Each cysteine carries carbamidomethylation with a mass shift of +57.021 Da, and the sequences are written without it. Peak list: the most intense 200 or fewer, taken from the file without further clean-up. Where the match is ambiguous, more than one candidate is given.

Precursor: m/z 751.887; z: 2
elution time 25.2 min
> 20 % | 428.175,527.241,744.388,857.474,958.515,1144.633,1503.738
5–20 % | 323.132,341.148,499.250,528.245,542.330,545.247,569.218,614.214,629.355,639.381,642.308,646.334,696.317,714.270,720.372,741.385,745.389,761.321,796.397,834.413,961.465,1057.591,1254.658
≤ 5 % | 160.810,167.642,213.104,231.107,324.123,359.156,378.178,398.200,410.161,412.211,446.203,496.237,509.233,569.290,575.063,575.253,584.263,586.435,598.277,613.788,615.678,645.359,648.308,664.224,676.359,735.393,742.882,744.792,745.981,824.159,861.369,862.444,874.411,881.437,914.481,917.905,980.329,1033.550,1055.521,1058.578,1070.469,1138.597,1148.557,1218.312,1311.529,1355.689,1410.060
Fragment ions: 542.330 (y5+); 629.355 (y6+ +S); 744.388 (y7+ +D); 857.474 (y8+ +I); 958.515 (y9+ +T); 1057.591 (y10+ +V); 1144.633 (y11+ +S); 359.156 (b3+ +(ac)-STQ); 545.247 (b5+ +SV); 874.411 (b8+ +TID); 961.465 (b9+ +S); 1254.658 (y12-H2O+); 1355.689 (y13-H2O+); 341.148 (b3-H2O+); 428.175 (b4-H2O+); 527.241 (b5-H2O+); 741.385 (b7-H2O+); 742.882 (precursor-H2O++); 528.245 (b5-H2O+ isotope); 745.389 (y7+ isotope)
Putative peptide: (ac)-STQSVTIDSPQVAK
Confidence: 99%
Mods: acetylation on the N-terminus; Chemical formula: C63H107N17O25; Calculated mass: 1501.7624 Da; Cleavages seen: 7 of 13; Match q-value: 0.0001

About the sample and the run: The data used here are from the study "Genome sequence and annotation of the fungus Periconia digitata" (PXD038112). The material is from Periconia digitata. Sample details: strain: Y3 (CNCM I-4278); material: mycelium. Protease used: trypsin. The mass spectrometer was timsTOF Pro.